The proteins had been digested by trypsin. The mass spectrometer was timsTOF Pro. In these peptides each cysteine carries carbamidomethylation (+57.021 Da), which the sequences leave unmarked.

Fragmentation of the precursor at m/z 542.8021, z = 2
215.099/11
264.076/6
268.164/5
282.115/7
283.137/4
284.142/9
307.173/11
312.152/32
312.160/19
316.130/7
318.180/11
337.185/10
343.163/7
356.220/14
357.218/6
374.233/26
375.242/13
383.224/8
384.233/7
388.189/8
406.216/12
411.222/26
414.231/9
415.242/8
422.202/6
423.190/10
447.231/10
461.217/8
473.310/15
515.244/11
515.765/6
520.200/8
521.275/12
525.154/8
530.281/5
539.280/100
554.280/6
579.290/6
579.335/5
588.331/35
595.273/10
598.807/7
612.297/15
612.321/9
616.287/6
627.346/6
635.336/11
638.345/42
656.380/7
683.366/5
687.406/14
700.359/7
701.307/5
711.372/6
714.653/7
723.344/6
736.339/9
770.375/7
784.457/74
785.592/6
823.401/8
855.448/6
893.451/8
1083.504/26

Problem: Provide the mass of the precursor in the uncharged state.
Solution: With 1.00728 as the proton mass, (m/z − 1.00728) × 2 = 1083.590 Da.

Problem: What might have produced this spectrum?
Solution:
1. DGKPVDVQVK	99%

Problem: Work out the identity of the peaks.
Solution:
b3-H2O	283.137
int. DVQ	343.163
y3-NH3	357.218
y3	374.233
int. PVDV	411.222
y4	473.310
int. PVDVQ	539.280
y5	588.331
b6-NH3	595.273
b6	612.297
y6	687.406
b7	711.372
y7	784.457